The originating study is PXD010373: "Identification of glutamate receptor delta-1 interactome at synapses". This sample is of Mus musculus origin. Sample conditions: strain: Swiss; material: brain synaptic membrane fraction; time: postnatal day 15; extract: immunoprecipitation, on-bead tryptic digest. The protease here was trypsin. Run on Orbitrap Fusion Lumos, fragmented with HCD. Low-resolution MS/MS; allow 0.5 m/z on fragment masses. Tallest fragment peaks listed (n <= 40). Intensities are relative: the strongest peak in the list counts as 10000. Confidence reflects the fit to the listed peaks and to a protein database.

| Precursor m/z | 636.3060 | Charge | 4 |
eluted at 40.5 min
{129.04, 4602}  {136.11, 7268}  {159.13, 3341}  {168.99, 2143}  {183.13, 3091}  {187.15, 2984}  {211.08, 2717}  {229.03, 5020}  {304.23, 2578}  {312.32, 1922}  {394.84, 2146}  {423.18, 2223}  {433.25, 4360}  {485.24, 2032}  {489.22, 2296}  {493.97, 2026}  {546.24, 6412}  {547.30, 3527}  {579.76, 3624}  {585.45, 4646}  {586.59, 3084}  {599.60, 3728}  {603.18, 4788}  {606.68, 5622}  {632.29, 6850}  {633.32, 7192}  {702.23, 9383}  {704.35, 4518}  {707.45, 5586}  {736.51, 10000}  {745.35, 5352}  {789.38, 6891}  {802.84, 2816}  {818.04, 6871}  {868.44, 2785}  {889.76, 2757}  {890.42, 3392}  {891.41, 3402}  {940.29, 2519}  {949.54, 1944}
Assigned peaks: 136.11 Imm-Y, 159.13 a2, 168.99 b2-H2O, 187.15 b2, 304.23 y2, 433.25 y3, 546.24 y4, 585.45 b17(3+), 633.32 b19(3+), 702.23 y6 or b14(2+), 745.35 b15(2+), 789.38 y7, 868.44 b17-H2O(2+), 890.42 y8, 949.54 b19(2+)
Likeliest peptide: SVGSHTTRDSSSLSSYTSGVLEER
Conf.: 0.90
Modified residues: none
Theoretical neutral mass: 2541.1943 Da
Bond coverage: 8 of 23
Species: Mus musculus
Order not shown by the fragments: S1-V2, G3-S15, S18-G19, E23-R24